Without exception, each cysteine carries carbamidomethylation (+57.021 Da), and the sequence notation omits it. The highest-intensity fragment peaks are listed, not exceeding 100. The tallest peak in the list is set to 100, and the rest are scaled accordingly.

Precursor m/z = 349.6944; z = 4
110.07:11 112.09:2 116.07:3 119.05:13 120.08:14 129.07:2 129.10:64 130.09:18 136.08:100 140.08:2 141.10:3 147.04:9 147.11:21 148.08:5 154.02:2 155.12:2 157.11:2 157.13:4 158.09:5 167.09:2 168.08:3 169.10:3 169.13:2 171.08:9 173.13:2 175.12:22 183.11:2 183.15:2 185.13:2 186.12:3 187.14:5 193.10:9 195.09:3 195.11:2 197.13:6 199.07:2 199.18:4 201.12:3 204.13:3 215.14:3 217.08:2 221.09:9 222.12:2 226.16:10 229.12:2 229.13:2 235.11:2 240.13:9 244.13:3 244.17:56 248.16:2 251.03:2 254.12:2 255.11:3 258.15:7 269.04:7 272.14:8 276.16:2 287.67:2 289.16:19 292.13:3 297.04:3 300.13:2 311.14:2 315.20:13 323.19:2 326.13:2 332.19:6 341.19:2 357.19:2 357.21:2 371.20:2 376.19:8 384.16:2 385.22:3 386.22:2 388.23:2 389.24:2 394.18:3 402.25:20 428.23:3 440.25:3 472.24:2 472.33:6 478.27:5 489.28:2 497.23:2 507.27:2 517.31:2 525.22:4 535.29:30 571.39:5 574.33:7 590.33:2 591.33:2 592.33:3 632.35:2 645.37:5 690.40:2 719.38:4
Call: MGHAGAIIAGGKGGAK - 0.90
PTMs: none | Molecular formula: C59H102N20O17S | Theoretical neutral mass: 1394.7453 Da | Protein: Succinate--CoA ligase [ADP/GDP-forming] subunit alpha, mitochondrial (Suclg1, Q9WUM5) | Species: Mus musculus | Precursor neutral mass: 1394.748 Da
Peak identities: 110.07 is immonium H, 129.10 is y1-H2O, 130.09 is y1-NH3, 147.11 is y1, 201.12 is y2-NH3, 258.15 is y3-NH3, 287.67 is y7(2+), 323.19 is y8(2+), 326.13 is b3, 332.19 is y4, 497.23 is a6, 517.31 is y6, 525.22 is b6, 574.33 is y7, 645.37 is y8

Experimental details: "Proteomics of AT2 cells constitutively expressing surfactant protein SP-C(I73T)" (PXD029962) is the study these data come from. Sample species: Mus musculus. Proteomic comparison of isolated lung alveolar type 2 cells from postnatal day 21 mice. Mice carry the surfactant protein C I73T knock-in mutation, with or without AT2-specific Emc3 deletion, and are compared with controls. The aim is to see how Emc3 loss changes the proteome altered by the mutation. Sample conditions: strain: C57BL/6J; material: isolated lung alveolar type 2 cells; genotype: wild type (WT/CreERT). Proteolysis was carried out with trypsin. Instrument and fragmentation method: Q Exactive HF, HCD.